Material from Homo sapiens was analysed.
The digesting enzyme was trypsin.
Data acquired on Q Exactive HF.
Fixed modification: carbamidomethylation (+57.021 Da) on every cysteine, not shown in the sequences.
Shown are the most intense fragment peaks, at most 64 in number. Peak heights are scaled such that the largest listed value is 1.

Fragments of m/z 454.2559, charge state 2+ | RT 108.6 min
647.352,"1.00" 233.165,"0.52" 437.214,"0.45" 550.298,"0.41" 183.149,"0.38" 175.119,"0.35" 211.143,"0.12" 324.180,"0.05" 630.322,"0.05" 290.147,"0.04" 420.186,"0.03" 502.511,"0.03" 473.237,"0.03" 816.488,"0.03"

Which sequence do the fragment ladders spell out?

The precursor, m/z 454.2559 with charge state 2+, has neutral mass 906.497 Da.

The y ions, taken from the C-terminus, build up from water plus a proton (19.018):
y1 175.119: +156.101 = R
y2 290.147: +115.028 = D
y3 437.214: +147.067 = F
y4 550.298: +113.084 = L/I
y5 647.352: +97.054 = P
Delta mass, final y ion to intact peptide (MH+): 260.15 = a gap that may be F + L/I (this step gives no order)

Reading, N- to C-terminus: <260.15>PLFDR (unresolved stretches are given as masses). Mass does not tell L from I, so L stands for either.

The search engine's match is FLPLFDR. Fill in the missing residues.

Gap 260.15 -> FL (260.152)
The whole peptide comes to 906.496 Da, against 906.497 measured.

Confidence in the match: 99%
Ions assigned: y1 175.12; y2 290.15; y3 437.21; y4 550.30; y5 647.35; y5++ 324.18; y3-NH3 420.19; y5-NH3 630.32; a2 233.17; internal LP-CO 183.15; internal LP 211.14; internal PLFD 473.24